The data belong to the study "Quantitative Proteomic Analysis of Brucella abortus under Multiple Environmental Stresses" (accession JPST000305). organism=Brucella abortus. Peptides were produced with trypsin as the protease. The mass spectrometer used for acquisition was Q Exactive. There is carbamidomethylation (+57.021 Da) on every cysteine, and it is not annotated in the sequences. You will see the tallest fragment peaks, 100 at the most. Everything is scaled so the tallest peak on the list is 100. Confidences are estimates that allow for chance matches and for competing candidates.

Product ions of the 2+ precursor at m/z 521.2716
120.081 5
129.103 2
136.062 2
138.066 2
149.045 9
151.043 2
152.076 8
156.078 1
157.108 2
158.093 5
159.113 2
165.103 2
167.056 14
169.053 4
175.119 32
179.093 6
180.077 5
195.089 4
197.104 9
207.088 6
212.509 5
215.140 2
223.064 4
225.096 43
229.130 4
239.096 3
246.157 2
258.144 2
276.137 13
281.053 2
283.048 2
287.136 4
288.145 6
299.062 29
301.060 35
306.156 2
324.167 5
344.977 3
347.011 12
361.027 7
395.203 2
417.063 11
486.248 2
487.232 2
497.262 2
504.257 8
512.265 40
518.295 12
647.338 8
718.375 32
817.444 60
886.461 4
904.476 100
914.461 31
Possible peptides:
* HSVAETIER (confidence 99%)
Mods: none
Monoisotopic mass: 1040.5251 Da
Explained intensity: 60%
Bond coverage: 6 of 8
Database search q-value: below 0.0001
Protein's organism: Brucella abortus
Precursor neutral mass: 1040.529 Da
Marked peaks: 904.48 (y8), 817.44 (y7), 225.10 (b2), 512.27 (prec-18(2+)), 718.38 (y6), 175.12 (y1), 518.30 (y4), 197.10 (a2), 647.34 (y5), 207.09 (b2-18), 324.17 (b3), 158.09 (y1-17), 886.46 (y8-18), 287.14 (y2-17), 395.20 (b4), 306.16 (b3-18), 215.14 (int(TI)), 258.14 (int(SVA)), 157.11 (y1-18)